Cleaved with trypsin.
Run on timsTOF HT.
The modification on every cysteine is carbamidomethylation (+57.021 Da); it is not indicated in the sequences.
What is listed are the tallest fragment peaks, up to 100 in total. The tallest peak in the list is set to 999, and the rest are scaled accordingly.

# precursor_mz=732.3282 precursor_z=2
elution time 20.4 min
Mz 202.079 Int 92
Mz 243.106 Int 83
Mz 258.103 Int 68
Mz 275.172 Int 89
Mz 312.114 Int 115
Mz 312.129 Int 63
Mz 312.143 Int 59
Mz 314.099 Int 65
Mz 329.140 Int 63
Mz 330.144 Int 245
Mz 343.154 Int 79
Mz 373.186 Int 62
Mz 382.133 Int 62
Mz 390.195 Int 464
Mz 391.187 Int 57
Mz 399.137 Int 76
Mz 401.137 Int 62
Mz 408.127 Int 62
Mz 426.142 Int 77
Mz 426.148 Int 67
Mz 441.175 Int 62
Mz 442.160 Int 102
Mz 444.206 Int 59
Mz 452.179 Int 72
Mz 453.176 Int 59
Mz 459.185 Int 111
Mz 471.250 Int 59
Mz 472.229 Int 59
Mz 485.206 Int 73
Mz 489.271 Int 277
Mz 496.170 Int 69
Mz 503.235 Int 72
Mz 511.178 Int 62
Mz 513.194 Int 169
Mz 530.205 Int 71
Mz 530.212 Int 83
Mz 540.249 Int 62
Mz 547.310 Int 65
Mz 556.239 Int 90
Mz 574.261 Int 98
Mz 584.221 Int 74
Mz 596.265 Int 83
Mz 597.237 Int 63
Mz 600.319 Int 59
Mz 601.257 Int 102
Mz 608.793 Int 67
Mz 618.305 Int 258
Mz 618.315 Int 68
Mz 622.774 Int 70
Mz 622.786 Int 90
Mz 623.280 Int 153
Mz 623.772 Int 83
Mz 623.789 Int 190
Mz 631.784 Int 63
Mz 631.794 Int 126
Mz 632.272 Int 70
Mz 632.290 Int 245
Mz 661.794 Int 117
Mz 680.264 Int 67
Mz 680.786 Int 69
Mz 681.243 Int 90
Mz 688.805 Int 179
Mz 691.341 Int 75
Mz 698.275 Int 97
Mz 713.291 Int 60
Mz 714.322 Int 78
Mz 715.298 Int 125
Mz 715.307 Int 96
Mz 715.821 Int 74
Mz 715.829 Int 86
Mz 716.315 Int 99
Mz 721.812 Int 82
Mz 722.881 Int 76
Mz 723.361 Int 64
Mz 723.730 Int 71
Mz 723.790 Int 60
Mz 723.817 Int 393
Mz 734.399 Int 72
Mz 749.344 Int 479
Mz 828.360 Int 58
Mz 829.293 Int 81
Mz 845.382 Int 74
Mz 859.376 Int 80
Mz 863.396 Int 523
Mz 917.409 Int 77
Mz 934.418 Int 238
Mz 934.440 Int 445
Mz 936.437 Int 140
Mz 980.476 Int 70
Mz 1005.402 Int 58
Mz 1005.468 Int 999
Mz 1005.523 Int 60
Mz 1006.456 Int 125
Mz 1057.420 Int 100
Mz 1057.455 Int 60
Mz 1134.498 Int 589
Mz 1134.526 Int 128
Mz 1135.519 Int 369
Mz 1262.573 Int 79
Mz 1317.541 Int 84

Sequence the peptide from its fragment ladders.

A neutral mass of 1462.642 Da follows from the precursor at m/z 732.3282 with charge 2+.

We read the y series from the C-terminus, starting from water plus a proton (19.018):
y2 275.172: +256.154 = a gap that could be K + Q
y3 390.195: +115.023 = D
y4 489.271: +99.076 = V
y5 618.305: +129.034 = E
y6 749.344: +131.039 = M
y7 863.396: +114.052 = N
y8 934.440: +71.044 = A
y9 1005.468: +71.028 = A
y10 1134.498: +129.030 = E
y11 1262.573: +128.075 = Q
From: last y ion; to: whole peptide (MH+); difference: 201.08 = a gap that could be N + S

b-ion ladder, read starting at the N-terminus, from a single proton (1.007):
b2 202.079: +201.072 = a gap that could be N + S
b3 330.144: +128.065 = Q
b4 459.185: +129.041 = E
b5 530.212: +71.027 = A
b6 601.257: +71.045 = A
b7 715.298: +114.041 = N
b 1317.541: +602.243 = residues not identified by this step
From the final b ion to the full peptide (MH+, water subtracted): 128.10 = K

From b 1317.541, y 275.172 and the neutral mass: 128.06 = Q

That gives [gap 201.072]QEAANMEVDQK; these steps do not settle the rest.

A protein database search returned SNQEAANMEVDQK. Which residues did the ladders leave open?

201.072: SN, 201.075 by calculation
Whole peptide: calculated 1462.636 Da, measured 1462.642.

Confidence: 0.99
Fragment annotation:
y9 1005.468
y10 1134.498
y7 863.396
y6 749.344
y3 390.195
y8 934.440
p-NH3 2+ 723.817
y4 489.271
y5 618.305
b3 330.144
y12 2+ 688.805
b5-NH3 513.194
y11-NH3 2+ 623.280
b7 715.298
b4 459.185
b4-NH3 442.160
b6 601.257
b10-NH3 1057.420
b7-NH3 698.275
b2 202.079
y11-H2O 2+ 622.786
y2 275.172
b12 1317.541
b5 530.212
int. NQ 243.106
y11 1262.573
y8-NH3 917.409
b6-NH3 584.221
y7-H2O 845.382
y9 2+ 503.235
b3-H2O 312.129
y11 2+ 631.784
b4-H2O 441.175
y4-H2O 471.250